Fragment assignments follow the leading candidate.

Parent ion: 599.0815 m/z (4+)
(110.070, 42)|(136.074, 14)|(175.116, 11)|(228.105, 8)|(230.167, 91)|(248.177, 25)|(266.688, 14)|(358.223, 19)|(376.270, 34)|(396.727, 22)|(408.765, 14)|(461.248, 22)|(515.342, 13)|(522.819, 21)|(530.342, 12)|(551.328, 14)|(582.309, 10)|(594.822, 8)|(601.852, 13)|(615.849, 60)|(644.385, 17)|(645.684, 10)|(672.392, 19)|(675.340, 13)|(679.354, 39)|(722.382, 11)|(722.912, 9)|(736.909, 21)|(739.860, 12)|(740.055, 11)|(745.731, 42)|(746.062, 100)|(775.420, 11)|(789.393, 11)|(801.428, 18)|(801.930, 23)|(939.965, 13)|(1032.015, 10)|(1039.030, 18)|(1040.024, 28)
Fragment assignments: 230.17 whole tag, 266.69 y2^2+, 358.22 b1, 376.27 y1, 396.73 y4^2+, 408.77 b3^2+, 461.25 y5^2+, 515.34 y2-NH3, 522.82 b5^2+, 551.33 b6^2+, 582.31 y7^2+, 594.82 prec-NH3^4+, 615.85 b7^2+, 644.39 y3-NH3, 645.68 y12^3+, 672.39 b8^2+, 675.34 y9^2+, 736.91 b9^2+, 739.86 y10^2+, 775.42 y4-NH3, 789.39 y11^2+, 801.43 b10^2+, 801.93 b10^2+ isotope
First choice: (+229.16)-QTK(+229.16)VEGELEEMERK(+229.16)
Assignment confidence: 0.99
PTMs: a TMT 6/10/11-plex tag on the N-terminus, a TMT 6/10/11-plex tag on K3 and a TMT 6/10/11-plex tag on K14 | Formula: C94[13C]12H180N23[15N]3O33S | Calculated monoisotopic mass: 2392.3240 Da | Precursor error: -11.3 ppm | Bond coverage: 12 of 13 | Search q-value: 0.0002 | Stretches of unproven order: M11-E12

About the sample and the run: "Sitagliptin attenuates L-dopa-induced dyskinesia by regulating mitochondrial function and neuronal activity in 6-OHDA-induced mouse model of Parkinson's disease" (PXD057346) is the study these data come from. The sample under study is from Mus musculus. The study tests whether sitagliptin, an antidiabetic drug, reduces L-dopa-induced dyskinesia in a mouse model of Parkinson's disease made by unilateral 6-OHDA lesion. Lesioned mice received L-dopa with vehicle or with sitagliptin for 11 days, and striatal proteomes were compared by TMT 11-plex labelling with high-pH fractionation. Experimental condition: run type: fraction series; material: striatum; mixed conditions: vehicle + L-dopa and sitagliptin + L-dopa; fraction: fraction 09. Digest: trypsin. Instrument and fragmentation method: Orbitrap Exploris 240, HCD.